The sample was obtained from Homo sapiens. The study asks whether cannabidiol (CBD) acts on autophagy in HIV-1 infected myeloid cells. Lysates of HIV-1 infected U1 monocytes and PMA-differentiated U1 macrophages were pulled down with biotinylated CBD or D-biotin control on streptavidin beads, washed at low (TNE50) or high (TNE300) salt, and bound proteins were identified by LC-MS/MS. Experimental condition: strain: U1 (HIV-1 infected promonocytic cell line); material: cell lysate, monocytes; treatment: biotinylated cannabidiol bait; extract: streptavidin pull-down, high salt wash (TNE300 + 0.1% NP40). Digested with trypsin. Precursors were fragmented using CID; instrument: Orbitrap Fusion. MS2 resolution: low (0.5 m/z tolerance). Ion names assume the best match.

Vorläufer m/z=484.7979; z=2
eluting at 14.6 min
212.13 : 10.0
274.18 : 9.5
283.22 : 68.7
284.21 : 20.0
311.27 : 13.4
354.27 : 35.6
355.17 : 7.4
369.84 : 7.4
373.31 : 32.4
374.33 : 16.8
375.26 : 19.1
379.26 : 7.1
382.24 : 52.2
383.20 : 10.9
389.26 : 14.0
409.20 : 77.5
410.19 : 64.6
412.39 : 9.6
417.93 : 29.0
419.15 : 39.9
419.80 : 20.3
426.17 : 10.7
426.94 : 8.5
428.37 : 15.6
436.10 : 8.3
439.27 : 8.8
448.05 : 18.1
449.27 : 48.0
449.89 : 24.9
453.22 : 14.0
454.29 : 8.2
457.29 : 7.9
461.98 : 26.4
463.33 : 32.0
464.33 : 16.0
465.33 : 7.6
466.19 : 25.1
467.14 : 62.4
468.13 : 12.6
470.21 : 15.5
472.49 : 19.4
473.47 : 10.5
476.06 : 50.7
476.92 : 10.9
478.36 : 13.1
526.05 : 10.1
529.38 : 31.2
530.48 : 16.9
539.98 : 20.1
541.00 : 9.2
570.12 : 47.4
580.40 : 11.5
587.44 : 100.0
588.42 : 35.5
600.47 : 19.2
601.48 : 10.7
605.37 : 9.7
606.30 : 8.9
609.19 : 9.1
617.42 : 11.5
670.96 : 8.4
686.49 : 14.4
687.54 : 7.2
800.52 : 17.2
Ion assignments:
  389.26 y3
  587.44 y5
  686.49 y6
  800.52 y7
  449.27 y8++
  283.22 b3
  382.24 b4
  580.40 b6
  463.33 b5-H2O
  476.06 prec-H2O++
  383.20 b4 isotope
  588.42 y5 isotope
  687.54 y6 isotope
Peptide call: APNVVVTRL
Match probability: 0.99
Runners-up: none in contention
Modified residues: none
Theoretical neutral mass: 967.5815 Da
Intensity explained: 32%
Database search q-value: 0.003
Protein: Rho GDP-dissociation inhibitor 2 (ARHGDIB, P52566)
Protein positions: 64-72
Cleavage: one end was not made by the enzyme
Order taken from the database: T7-L9